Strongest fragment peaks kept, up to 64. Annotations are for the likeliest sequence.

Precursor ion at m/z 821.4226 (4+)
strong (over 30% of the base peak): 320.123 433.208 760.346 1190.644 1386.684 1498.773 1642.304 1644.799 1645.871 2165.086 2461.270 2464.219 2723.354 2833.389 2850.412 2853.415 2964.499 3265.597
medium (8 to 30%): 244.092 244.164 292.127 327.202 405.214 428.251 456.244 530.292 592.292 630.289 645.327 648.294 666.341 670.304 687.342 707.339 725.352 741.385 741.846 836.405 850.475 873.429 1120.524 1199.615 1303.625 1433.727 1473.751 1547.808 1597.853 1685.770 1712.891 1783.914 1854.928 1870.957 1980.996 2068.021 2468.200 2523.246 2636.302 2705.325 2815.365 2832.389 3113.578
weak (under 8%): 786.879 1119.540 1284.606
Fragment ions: 244.16 [y2], 327.20 [int(NVL)], 530.29 [y5], 630.29 [b6], 645.33 [y6], 707.34 [b13 2+], 725.35 [b7-H2O], 741.39 [y14-NH3 2+], 741.85 [b14-H2O 2+], 1199.62 [y11], 1498.77 [y14], 1597.85 [y15], 1685.77 [b16], 1981.00 [y19-NH3], 2068.02 [y20-NH3], 2165.09 [y21-NH3], 2523.25 [y24-NH3], 2636.30 [y25-NH3], 2723.35 [y26-NH3], 2850.41 [y27-H2O], 2964.50 [y28-NH3]
Likeliest peptide: N(-nh3)GFIQSLKDDPSQSANVLGEAQKLNDSQAPK [15%]; or NGFIQ(-nh3)SLKDDPSQSANVLGEAQKLNDSQAPK [10%]; or NGFIQSLKDDPSQ(-nh3)SANVLGEAQKLNDSQAPK [5%]; or NGFIQSLKDDPSQSAN(-nh3)VLGEAQKLNDSQAPK [5%]
Localization is not certain.
Precursor neutral mass: 3281.661 Da

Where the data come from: Organism(s): Homo sapiens. Recorded for this sample: strain: Caco-2; material: cells. The proteins had been digested by trypsin. The measurements were made on Q Exactive. Fragment m/z values are singly charged equivalents where a charge could be assigned, and as recorded otherwise.